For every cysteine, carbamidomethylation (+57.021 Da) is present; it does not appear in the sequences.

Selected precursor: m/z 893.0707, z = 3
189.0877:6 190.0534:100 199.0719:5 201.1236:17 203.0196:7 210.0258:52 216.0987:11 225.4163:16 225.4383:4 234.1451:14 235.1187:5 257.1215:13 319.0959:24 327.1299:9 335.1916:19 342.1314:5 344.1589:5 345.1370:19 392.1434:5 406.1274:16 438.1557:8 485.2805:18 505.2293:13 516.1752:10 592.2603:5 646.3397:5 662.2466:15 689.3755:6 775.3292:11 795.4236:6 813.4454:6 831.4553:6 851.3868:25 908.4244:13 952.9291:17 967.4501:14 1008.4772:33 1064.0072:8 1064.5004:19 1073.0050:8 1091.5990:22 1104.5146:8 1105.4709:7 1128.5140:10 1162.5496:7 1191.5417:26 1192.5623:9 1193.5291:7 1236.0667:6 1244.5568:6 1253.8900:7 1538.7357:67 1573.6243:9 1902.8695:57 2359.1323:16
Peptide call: [Acetyl]-M[Oxidation]ESQQLSNYPHISHGSACASVTSK
Reliability: firm
Mods: acetylation on the N-terminus and oxidation on M1 | Formula: C110H173N33O41S2 | Cleavages seen: 12 of 23 | Precursor neutral mass: 2676.190 Da | Order taken from the database: N8-Y9, P10-I12, G15-V21, S23-K24
Interpreted peaks:
189.0877 6 TS internal
190.0534 100 b1
199.0719 5 unknown
201.1236 17 LS internal
203.0196 7 unknown
210.0258 52 unknown
216.0987 11 SQ internal
225.4163 16 unknown
225.4383 4 unknown
234.1451 14 y2
235.1187 5 PH internal
257.1215 13 unknown
319.0959 24 b2
327.1299 9 unknown
335.1916 19 y3
342.1314 5 b3-CH4SO
344.1589 5 SQQ internal
345.1370 19 unknown
392.1434 5 unknown
406.1274 16 b3
438.1557 8 unknown
485.2805 18 unknown
505.2293 13 unknown
516.1752 10 b4-H2O
592.2603 5 unknown
646.3397 5 unknown
662.2466 15 b5
689.3755 6 unknown
775.3292 11 b6
795.4236 6 unknown
813.4454 6 unknown
831.4553 6 unknown
851.3868 25 unknown
908.4244 13 y17(2+)
952.9291 17 unknown
967.4501 14 y10
1008.4772 33 y19(2+)
1064.0072 8 y20-NH3(2+)
1064.5004 19 y20-NH3(2+) M+1
1073.0050 8 unknown
1091.5990 22 unknown
1104.5146 8 y11
1105.4709 7 unknown
1128.5140 10 unknown
1162.5496 7 unknown
1191.5417 26 y12
1192.5623 9 unknown
1193.5291 7 unknown
1236.0667 6 y23-NH3(2+)
1244.5568 6 unknown
1253.8900 7 unknown
1538.7357 67 y15
1573.6243 9 unknown
1902.8695 57 y18
2359.1323 16 unknown

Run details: Species listed for the study: Chlamydomonas reinhardtii and Saccharomyces cerevisiae. Recorded for this sample: material: cell lysate; medium: full medium with 2% glucose; extract: GFP-Trap co-immunoprecipitation, on-bead tryptic digest. Protease used: trypsin. Measurements were performed with Q Exactive HF as the instrument. Note that fragments of known charge are reported as if singly charged.